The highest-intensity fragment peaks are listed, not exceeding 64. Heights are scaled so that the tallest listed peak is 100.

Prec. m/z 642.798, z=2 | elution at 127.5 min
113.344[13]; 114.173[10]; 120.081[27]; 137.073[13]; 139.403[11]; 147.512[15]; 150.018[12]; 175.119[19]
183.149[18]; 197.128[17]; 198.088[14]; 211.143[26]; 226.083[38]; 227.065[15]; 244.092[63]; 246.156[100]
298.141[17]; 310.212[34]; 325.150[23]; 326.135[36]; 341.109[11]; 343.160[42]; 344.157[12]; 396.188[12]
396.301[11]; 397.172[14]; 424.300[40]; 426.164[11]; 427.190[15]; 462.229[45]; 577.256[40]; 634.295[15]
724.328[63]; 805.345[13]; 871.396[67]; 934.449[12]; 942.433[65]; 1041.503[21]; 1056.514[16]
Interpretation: QDVAFFDTDAR
Confidence: very high, 99%
Modified residues: none | Monoisotopic mass: 1283.5782 Da | Share of listed intensity explained: 70% | From protein: Uncharacterized protein (LOC112283755, A9TKP2) | Location: 171-181 | Precursor neutral mass: 1283.581 Da | Stretches of unproven order: Q1-D2, T8-D9
Peak labels: 120.081: F immonium; 175.119: y1; 226.083: b2-H2O; 227.065: b2-NH3; 244.092: b2; 246.156: y2; 325.150: b3-H2O; 326.135: b3-NH3; 343.160: b3; 344.157: y3-NH3; 396.188: b4-H2O; 397.172: b4-NH3; 427.190: y7-H2O²⁺; 462.229: y4; 577.256: y5; 724.328: y6; 805.345: b7-H2O; 871.396: y7; 942.433: y8; 1041.503: y9

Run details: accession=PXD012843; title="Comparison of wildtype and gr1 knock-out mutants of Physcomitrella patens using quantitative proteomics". Biological source: Physcomitrium patens. Sample conditions: material: protonema; treatment: low light; mixed genotypes: wild type background (plastid roGFP2 sensor line) and gr1 knockout. Cleavage enzyme: trypsin. Which instrument and fragmentation? Q Exactive and HCD.